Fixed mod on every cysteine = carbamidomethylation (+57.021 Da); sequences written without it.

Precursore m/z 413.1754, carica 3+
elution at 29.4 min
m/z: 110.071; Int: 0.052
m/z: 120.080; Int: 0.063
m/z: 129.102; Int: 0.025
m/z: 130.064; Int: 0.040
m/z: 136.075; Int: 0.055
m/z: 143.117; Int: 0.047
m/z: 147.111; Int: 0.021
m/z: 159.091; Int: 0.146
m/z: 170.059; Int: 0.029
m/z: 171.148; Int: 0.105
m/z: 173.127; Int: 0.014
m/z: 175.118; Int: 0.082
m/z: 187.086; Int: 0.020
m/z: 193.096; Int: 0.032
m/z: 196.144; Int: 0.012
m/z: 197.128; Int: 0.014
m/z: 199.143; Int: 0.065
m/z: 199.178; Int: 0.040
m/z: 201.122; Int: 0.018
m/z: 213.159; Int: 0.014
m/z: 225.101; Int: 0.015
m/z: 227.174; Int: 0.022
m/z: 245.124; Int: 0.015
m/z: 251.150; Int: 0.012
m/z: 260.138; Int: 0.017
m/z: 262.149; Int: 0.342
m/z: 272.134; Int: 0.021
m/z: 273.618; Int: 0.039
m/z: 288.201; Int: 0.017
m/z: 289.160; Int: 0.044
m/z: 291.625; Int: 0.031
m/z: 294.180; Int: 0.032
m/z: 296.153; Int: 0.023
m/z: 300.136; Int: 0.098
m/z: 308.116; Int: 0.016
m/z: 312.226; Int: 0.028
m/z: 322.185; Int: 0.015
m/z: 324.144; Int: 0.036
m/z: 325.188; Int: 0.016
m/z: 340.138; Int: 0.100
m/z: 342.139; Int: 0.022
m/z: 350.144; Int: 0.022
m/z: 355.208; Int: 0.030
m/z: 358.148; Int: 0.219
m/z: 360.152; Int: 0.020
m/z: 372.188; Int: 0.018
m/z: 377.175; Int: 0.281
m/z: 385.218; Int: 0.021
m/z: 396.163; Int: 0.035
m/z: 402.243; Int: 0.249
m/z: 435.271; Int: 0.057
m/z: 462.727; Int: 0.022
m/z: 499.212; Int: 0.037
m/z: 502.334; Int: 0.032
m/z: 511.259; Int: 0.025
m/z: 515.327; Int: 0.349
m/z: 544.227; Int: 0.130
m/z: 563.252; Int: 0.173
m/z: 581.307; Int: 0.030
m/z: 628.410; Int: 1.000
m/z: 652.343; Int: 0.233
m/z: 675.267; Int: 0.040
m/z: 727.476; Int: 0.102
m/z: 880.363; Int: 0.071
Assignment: GYHWMWDSR
Probability correct: 0.99
Matched intensity: 36%
Bond coverage: 6 of 8
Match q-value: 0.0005
Measured neutral mass: 1236.504 Da
Stretches of unproven order: G1-H3
Identified fragments:
- y2, 262.149
- y3, 377.175
- b3, 358.148
- y4, 563.252
- Imm-W, 159.091
- b4, 544.227
- b3-H2O, 340.138
- y1, 175.118
- y6, 880.363
- Imm-Y, 136.075
- Imm-H, 110.071
- b5, 675.267
- y4-NH3^2, 273.618
- a2, 193.096
- y3-NH3, 360.152
- y2-NH3, 245.124
Probable co-eluting peptide: VVLLLGGR/2 at m/z 413.78, with b2 199.143, y3 289.160, b3 312.226, y4 402.243, y5 515.327, y6 628.410, y7 727.476

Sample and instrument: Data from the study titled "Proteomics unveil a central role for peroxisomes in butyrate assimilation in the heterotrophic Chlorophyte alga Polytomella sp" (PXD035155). Sample origin: Polytomella sp. SAG 198.80. Conditions of this sample: strain: SAG 198.80; material: cells; medium: HAP medium with acetate (1 gC/L); time: exponential growth phase. Proteolytic enzyme: trypsin. What were the spectra measured on? Q Exactive HF.